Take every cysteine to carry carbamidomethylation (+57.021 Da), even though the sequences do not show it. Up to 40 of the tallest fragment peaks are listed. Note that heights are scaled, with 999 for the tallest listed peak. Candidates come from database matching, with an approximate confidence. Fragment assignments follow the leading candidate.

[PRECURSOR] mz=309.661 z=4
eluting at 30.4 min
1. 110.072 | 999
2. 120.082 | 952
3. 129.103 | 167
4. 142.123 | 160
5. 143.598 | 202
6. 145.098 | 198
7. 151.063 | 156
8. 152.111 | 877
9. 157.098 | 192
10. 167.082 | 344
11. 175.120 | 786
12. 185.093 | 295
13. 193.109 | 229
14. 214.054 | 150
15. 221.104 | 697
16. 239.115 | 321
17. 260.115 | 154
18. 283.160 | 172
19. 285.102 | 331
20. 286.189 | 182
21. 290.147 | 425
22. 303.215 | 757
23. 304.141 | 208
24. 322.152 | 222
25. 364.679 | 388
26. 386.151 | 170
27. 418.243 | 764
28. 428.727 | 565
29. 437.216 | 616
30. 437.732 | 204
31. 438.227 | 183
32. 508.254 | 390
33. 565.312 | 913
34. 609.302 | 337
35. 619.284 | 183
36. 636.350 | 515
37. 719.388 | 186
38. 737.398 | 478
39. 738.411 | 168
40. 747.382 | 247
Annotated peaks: 303.215 y2 +RK, 152.111 y2(2+), 418.243 y3 +D, 565.312 y4 +F, 283.160 y4(2+), 636.350 y5 +A, 737.398 y6 +T, 437.732 y7(2+) +H, 129.103 y1-18, 286.189 y2-17, 143.598 y2-17(2+), 719.388 y6-18, 428.727 y7-18(2+), 221.104 internal HT-18, 239.115 internal HT, 285.102 internal M[Oxidation]H, 386.151 internal TM[Oxidation]H, 110.072 imm(H), 120.082 imm(F)
Assignment: LTM[Oxidation]HTAFDRK
Match confidence: 0.99
Mods: oxidation on M3 | Theoretical neutral mass: 1234.6128 Da | Matched intensity: 61% | Backbone bonds with an ion: 6 of 9 | Source protein: WD repeat and FYVE domain-containing protein 3 (WDFY3, Q8IZQ1) | Location: 3396-3405 | Species: Homo sapiens | Observed mass: 1234.615 Da | Order taken from the database: L1-M3, R9-K10

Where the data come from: The sample under study is from Homo sapiens. Digestion was done with trypsin. Ion dissociation was performed by HCD.